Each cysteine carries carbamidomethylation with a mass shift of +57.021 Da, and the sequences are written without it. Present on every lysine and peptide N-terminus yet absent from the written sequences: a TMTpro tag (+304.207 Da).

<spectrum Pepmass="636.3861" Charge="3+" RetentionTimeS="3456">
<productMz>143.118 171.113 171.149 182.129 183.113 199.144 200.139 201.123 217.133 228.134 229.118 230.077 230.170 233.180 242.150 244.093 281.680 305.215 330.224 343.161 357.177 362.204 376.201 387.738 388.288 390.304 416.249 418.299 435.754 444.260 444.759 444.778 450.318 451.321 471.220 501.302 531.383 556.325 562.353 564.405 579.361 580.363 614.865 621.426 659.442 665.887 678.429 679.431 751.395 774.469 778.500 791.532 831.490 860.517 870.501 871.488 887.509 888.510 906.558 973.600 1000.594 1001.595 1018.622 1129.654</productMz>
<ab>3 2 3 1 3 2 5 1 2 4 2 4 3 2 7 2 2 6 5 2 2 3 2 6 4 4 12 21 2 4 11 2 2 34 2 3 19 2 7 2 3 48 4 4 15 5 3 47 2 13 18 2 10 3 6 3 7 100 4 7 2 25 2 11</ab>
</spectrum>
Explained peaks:
- b6, 888.510
- y2, 580.363
- y3, 679.431
- y1, 451.321
- b7, 1001.595
- b1, 418.299
- b2, 531.383
- y4, 778.500
- b3, 659.442
- b4, 774.469
- b8, 1129.654
- b5, 831.490
- a7, 973.600
- y2-H2O, 562.353
- int(LQ), 242.150
- tag ion, 305.215
- b6-H2O, 870.501
- int(QV-CO), 200.139
- int(DGG), 230.077
- int(QV), 228.134
- y5, 906.558
- a1, 390.304
- int(VV-CO), 171.149
- a6, 860.517
- b6-NH3, 871.488
- int(GL-CO), 143.118
- int(LQD), 357.177
- int(QD), 244.093
- int(GL), 171.113
- y5-H2O^2, 444.778
- int(VE), 229.118
- int(DGGL), 343.161
- y2-H2O^2, 281.680
- int(VV), 199.144
- int(VE-CO), 201.123
Leading candidate: ILQDGGLQVVEK (99%)
Monoisotopic mass: 1906.1385 Da; Error: -1.0 ppm; Matched intensity: 81%; Backbone bonds with an ion: 11 of 11; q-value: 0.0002; Source protein: D-3-phosphoglycerate dehydrogenase (PHGDH, O43175); Residues: 22-33; Protein's organism: Homo sapiens; Measured neutral mass: 1906.136 Da; Residues the ladder does not order: none

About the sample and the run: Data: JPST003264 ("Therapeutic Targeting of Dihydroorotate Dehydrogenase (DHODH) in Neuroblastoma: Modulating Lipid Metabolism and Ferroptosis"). The origin of the sample is Homo sapiens. Sample details: strain: SK-N-BE(2)C; material: cells; medium: DMEM with 10% fetal bovine serum; mixed conditions: Regorafenib vs DMSO vehicle, DHODH shRNA knockdown vs LacZ control; fraction: fraction 7. Cleaved with trypsin. Precursors were fragmented using HCD; instrument: Orbitrap Fusion Lumos.